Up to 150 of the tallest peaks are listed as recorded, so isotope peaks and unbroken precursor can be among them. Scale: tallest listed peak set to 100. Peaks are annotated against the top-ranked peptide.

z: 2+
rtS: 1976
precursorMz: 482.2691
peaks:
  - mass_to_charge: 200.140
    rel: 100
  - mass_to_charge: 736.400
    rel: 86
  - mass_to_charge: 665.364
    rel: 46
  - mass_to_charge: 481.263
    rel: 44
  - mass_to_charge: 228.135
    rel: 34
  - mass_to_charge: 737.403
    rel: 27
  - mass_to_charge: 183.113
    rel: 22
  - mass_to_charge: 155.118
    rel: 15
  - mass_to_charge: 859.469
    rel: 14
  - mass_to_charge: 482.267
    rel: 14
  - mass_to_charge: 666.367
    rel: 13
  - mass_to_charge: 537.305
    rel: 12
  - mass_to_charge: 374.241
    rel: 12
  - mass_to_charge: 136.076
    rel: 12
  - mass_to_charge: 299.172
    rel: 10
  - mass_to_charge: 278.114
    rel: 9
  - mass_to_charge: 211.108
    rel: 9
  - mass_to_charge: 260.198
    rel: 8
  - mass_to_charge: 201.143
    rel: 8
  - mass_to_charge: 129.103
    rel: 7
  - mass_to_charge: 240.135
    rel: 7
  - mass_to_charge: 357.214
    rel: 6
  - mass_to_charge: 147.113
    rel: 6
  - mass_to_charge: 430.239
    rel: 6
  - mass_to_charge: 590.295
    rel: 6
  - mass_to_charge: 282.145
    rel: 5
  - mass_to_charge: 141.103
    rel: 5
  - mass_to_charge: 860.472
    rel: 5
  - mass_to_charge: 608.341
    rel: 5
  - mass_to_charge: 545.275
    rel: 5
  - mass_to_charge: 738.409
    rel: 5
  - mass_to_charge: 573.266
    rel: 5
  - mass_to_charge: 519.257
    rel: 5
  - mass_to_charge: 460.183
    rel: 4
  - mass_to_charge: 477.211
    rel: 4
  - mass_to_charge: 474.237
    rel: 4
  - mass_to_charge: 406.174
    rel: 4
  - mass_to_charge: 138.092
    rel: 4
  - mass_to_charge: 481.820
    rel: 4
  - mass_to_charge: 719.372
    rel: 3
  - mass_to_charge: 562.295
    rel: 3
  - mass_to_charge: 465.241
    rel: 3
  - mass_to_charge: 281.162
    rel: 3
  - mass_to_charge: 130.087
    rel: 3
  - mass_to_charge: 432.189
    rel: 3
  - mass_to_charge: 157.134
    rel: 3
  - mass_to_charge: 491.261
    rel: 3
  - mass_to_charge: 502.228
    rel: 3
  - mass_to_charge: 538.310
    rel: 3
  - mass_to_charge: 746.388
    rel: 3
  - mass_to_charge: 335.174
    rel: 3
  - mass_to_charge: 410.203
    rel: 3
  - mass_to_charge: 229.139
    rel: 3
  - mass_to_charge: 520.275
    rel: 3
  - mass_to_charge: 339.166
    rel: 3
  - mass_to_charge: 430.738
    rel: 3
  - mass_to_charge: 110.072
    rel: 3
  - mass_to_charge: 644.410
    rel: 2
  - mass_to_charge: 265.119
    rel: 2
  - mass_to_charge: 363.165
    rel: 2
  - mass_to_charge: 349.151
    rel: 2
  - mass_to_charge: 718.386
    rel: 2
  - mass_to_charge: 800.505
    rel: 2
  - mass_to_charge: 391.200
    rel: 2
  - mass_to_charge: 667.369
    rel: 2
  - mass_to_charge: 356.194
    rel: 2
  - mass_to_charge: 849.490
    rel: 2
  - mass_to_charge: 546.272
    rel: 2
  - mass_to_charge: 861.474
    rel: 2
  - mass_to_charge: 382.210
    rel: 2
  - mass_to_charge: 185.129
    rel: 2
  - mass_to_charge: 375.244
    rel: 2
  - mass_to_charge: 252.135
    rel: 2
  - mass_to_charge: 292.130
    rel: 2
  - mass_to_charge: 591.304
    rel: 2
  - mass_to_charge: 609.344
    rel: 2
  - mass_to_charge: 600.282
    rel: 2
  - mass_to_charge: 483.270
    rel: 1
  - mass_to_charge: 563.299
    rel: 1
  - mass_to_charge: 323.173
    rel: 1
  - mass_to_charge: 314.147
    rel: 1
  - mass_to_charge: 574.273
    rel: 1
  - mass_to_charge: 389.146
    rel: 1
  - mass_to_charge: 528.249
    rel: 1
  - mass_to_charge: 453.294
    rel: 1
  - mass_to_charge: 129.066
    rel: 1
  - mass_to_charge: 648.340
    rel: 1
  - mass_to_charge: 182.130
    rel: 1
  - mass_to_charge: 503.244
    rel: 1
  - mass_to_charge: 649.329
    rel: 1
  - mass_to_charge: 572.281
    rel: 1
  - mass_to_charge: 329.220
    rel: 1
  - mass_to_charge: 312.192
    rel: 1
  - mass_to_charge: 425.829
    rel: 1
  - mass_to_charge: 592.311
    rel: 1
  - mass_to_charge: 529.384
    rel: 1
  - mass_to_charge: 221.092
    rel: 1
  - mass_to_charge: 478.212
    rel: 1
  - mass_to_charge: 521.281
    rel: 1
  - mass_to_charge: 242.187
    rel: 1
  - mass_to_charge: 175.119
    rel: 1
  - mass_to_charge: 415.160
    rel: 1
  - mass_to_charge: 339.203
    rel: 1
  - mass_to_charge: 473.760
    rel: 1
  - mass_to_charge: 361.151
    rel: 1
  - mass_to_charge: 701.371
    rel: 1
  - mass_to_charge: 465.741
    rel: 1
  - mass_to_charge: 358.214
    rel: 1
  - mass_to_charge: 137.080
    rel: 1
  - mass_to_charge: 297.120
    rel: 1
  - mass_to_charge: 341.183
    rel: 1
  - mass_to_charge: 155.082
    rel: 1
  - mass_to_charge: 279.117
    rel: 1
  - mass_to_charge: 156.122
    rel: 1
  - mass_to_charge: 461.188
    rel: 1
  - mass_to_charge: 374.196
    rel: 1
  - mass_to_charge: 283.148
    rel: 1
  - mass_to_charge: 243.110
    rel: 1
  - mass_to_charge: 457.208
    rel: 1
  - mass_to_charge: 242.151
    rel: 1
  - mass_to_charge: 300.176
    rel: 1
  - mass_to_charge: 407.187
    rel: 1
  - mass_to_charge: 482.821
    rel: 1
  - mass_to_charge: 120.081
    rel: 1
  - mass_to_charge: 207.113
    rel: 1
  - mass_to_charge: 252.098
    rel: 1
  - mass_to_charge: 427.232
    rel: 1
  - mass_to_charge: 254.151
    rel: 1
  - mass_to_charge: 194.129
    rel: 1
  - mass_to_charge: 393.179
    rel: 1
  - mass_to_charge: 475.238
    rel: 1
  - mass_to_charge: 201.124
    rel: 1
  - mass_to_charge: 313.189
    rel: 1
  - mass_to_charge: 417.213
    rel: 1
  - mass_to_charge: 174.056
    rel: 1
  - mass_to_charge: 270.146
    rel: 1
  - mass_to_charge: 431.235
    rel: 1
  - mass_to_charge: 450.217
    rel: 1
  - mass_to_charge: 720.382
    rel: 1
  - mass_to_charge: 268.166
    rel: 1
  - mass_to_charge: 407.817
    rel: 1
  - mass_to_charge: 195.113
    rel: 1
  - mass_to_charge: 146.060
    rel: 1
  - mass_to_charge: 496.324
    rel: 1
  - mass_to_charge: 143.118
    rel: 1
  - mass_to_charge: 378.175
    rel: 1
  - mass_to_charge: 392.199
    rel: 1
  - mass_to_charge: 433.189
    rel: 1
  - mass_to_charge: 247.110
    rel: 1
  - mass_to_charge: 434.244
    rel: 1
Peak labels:
y1 147.113
y2 260.198
y3 374.241
y4 537.305
y5 608.341
y6 665.364
y7 736.400
y8 849.490
b2 228.135
b3 299.172
b4 356.194
b5 427.232
b6 590.295
y1-H2O 129.103
y1-NH3 130.087
y2-H2O 242.187
y3-NH3 357.214
y4-NH3 520.275
y6-NH3 648.340
y7-NH3 719.372
b2-NH3 211.108
b3-H2O 281.162
b3-NH3 282.145
b4-NH3 339.166
b5-NH3 410.203
b6-H2O 572.281
b6-NH3 573.266
a2 200.140
precursor-NH3++ 473.760
precursor++ 482.267
AG internal 129.066
LA-CO internal 157.134
LA internal 185.129
LAG internal 242.151
YN internal 278.114
GAY internal 292.130
LAGA internal 313.189
AYN internal 349.151
AGAY internal 363.165
YNL internal 391.200
GAYN internal 406.174
imm. Y 136.076
imm. Y isotope 137.080
a2 isotope 201.143
b2 isotope 229.139
YN internal isotope 279.117
b3-NH3 isotope 283.148
b3 isotope 300.176
y3-NH3 isotope 358.214
y3 isotope 375.244
y4-NH3 isotope 521.281
y4 isotope 538.310
b6-NH3 isotope 574.273
b6 isotope 591.304
b6 2nd isotope 592.311
y5 isotope 609.344
y6 isotope 666.367
y6 2nd isotope 667.369
y7-NH3 isotope 720.382
y7 isotope 737.403
y7 2nd isotope 738.409
Likeliest peptide: NLAGAYNLK
P(correct): 0.99
Molecular formula: C43H70N12O13; Calculated monoisotopic mass: 962.5185 Da; Precursor error: +5.3 ppm; Share of listed intensity explained: 68%; Bond coverage: 8 of 8; Protein: Cobalamin binding intrinsic factor (CBLIF, P27352); Protein positions: 62-70; Protein's organism: Homo sapiens; Measured neutral mass: 962.524 Da

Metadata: Species of origin: Homo sapiens. Note that fragmentation was by HCD.